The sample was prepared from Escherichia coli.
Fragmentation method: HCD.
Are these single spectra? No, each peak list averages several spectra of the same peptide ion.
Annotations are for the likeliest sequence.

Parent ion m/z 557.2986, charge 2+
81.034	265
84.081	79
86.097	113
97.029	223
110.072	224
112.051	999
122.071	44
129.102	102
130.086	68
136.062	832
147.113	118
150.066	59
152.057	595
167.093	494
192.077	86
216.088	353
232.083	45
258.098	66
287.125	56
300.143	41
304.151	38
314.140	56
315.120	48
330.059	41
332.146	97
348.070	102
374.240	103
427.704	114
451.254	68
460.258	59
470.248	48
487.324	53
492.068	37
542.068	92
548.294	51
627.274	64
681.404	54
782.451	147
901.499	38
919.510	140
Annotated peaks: imm K-NH3 (84.081), imm L/I (86.097), y1-H2O (129.102), y1-NH3 (130.086), y1 (147.113), y4 (374.240), y5 (487.324), parent-H2O^2 (548.294), b8 (627.274)
Proposed peptide: AAPGN[Deamidated]GASIGGLK
Certainty: 90%
Competing matches: none in contention
Chemical formula: C47H80N14O17; Theoretical neutral mass: 1112.5826 Da; Backbone bonds with an ion: 3 of 12